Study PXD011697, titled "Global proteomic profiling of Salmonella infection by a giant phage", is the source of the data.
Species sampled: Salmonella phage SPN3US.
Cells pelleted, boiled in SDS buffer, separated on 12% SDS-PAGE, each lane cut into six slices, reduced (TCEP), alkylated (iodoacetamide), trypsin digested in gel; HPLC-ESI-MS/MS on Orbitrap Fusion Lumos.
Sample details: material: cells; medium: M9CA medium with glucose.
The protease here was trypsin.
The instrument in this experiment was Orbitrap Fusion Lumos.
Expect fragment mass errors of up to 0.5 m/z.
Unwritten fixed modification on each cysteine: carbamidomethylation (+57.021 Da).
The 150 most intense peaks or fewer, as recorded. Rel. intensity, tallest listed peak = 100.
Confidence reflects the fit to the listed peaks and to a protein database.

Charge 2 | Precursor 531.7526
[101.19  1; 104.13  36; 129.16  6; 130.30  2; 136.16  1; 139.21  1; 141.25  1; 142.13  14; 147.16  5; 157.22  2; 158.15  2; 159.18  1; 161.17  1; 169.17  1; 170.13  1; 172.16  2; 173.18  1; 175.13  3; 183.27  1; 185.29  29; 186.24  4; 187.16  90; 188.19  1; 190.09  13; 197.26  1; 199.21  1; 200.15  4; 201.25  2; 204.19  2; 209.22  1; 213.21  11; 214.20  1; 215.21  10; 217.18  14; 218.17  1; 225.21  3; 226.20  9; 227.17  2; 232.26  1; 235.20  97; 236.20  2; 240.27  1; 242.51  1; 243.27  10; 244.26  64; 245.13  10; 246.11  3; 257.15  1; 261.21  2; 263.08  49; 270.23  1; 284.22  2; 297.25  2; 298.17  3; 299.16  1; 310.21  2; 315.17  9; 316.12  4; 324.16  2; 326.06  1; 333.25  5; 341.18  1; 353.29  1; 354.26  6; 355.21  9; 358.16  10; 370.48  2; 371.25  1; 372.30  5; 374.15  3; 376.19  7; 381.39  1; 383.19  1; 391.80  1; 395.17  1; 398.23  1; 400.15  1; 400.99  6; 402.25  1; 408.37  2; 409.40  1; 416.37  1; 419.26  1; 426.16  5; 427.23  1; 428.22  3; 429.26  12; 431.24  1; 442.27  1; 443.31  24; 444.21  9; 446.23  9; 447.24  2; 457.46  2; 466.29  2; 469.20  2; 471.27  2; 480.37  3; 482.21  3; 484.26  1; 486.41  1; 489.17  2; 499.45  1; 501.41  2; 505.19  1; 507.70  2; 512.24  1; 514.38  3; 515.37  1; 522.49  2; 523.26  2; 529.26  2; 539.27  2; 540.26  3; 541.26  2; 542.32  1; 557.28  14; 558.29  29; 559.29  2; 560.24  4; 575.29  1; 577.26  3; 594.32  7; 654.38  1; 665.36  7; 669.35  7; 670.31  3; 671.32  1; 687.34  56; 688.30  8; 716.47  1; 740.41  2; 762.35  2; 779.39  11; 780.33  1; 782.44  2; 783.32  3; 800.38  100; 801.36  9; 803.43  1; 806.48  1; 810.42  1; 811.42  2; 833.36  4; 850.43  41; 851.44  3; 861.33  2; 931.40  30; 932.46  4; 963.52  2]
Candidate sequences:
1. MMLEDAQPK	secure
Modifications: none | Monoisotopic mass: 1061.4886 Da
Labelled peaks: [(129.16, "y1-18"), (147.16, "y1"), (226.20, "y2-18"), (235.20, "a2"), (244.26, "y2"), (263.08, "b2"), (354.26, "y3-18"), (355.21, "y3-17"), (358.16, "b3-18"), (372.30, "y3"), (376.19, "b3"), (443.31, "y4"), (444.21, "y4 isotope"), (540.26, "y5-18"), (558.29, "y5"), (559.29, "y5 isotope"), (669.35, "y6-18"), (687.34, "y6"), (688.30, "y6 isotope"), (782.44, "y7-18"), (800.38, "y7"), (931.40, "y8"), (932.46, "y8 isotope")]